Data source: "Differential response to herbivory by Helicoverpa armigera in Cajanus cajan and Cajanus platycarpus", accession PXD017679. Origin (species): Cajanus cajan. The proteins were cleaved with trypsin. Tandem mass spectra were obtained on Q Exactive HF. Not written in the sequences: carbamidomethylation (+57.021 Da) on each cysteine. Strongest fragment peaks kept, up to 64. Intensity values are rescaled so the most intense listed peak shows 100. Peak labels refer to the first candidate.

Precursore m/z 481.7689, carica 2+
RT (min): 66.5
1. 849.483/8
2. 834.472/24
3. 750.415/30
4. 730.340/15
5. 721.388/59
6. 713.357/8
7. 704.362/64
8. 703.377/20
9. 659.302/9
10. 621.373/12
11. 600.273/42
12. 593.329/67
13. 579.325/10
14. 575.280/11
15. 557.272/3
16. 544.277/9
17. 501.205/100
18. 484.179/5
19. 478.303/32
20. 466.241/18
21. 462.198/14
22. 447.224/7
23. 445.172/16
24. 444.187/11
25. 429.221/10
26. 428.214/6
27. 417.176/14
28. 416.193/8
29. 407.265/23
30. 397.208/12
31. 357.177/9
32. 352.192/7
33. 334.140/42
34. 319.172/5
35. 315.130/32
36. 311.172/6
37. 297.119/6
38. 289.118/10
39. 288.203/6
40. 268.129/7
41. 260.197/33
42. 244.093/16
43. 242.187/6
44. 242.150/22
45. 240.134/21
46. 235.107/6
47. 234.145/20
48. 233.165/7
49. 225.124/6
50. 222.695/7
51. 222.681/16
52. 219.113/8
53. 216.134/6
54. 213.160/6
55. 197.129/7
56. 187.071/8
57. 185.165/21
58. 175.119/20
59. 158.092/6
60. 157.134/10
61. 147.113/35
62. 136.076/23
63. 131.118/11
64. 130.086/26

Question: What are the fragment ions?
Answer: 130.086 y1-NH3+, 147.113 y1+, 242.150 b3+, 242.187 y2-H2O+, 260.197 y2+, 315.130 internal QDA, 334.140 internal DAF, 357.177 internal LQD, 407.265 y3+, 428.214 internal ALQD, 447.224 internal DAFL, 462.198 internal QDAF, 478.303 y4+, 593.329 y5+, 703.377 y6-H2O+, 704.362 y6-NH3+, 721.388 y6+, 834.472 y7+

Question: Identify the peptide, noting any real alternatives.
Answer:
1) GALQDAFLK (prob. 0.99)

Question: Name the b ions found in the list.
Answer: b3.

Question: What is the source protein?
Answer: protein-serine/threonine phosphatase (KK1_023400, A0A151T1R6), residues 131 to 139.

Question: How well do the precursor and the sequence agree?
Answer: Error in ppm: 0.0 (calculated m/z 481.7689).